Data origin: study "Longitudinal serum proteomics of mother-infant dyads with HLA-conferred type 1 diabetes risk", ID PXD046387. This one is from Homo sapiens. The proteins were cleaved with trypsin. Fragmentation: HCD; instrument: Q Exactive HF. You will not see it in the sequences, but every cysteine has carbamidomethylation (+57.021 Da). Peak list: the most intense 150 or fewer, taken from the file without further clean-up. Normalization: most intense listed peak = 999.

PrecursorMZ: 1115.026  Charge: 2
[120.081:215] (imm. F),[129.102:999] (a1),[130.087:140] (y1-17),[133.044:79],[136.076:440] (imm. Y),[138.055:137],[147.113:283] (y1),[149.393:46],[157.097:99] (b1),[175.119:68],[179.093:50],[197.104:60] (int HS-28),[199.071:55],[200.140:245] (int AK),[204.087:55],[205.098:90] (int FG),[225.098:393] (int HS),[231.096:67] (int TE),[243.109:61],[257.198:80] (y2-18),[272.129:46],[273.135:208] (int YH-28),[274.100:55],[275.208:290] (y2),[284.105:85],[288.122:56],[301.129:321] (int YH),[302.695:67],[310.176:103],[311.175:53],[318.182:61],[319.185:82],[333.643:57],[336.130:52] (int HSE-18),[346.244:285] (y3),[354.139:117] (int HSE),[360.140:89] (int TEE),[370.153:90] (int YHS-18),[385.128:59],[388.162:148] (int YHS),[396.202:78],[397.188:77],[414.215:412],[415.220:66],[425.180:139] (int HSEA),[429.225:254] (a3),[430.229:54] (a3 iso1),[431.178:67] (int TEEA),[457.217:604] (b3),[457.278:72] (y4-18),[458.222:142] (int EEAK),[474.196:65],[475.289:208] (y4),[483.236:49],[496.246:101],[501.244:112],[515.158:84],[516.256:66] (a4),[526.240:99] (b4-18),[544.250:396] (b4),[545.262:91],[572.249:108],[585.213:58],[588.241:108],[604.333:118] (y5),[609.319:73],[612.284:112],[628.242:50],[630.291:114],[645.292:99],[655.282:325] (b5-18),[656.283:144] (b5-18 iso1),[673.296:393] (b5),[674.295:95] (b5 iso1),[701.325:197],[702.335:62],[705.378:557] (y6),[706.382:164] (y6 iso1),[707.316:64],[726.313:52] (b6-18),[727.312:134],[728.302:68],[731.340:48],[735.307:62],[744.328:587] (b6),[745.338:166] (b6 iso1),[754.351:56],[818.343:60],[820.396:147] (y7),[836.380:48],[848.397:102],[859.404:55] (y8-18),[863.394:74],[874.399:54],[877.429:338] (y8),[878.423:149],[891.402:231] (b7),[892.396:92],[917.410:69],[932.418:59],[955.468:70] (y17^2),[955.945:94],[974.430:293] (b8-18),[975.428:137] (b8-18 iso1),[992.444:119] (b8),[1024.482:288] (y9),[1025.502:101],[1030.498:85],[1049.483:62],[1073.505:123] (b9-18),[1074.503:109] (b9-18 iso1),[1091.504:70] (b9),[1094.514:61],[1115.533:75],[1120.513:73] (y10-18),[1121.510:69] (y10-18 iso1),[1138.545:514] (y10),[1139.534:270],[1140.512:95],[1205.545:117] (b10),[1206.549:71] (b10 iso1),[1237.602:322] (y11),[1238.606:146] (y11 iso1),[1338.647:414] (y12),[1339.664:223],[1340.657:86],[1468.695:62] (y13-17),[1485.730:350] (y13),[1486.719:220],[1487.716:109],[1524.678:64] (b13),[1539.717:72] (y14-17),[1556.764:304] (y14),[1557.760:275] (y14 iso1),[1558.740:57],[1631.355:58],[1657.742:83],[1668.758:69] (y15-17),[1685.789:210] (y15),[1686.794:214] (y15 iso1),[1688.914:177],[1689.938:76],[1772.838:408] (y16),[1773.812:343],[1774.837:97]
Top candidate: [+43.0058]-LYHSEAFTVNFGDTEEAKK 90%
Modified residues: carbamylation on the N-terminus; Formula: C99H145N25O34; Monoisotopic mass: 2228.0386 Da; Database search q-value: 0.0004; Source protein: Alpha-1-antitrypsin (SERPINA1, P01009); Protein's organism: Homo sapiens; Neutral mass: 2228.037 Da